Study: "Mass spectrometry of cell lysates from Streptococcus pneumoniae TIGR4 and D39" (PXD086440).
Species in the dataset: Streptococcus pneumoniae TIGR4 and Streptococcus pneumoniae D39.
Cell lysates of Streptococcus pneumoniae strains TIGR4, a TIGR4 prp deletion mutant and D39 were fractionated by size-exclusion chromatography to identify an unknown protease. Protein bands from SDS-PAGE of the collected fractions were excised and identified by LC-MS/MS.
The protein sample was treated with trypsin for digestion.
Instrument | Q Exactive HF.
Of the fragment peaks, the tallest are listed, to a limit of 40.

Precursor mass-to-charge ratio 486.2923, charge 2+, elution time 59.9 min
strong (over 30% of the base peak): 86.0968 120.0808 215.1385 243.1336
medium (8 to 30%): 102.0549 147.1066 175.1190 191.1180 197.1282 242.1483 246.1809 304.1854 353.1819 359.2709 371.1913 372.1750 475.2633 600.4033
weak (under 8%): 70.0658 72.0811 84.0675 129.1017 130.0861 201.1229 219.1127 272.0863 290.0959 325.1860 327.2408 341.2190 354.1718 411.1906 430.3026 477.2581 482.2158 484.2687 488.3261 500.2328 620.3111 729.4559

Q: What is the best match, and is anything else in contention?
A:
#1 LEEIGALVK | 0.99

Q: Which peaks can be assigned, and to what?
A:
- y2, 246.1809
- y3, 359.2709
- y4, 430.3026
- y6, 600.4033
- y7, 729.4559
- b2, 243.1336
- b3, 372.1750
- y1-18, 129.1017
- y1-17, 130.0861
- b3-18, 354.1718
- a2, 215.1385
- internal-IGA, 242.1483
- internal-GALV, 341.2190
- internal-EIGA, 371.1913
- imm(V), 72.0811
- imm(L/I), 86.0968
- imm(E), 102.0549

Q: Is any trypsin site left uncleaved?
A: Zero.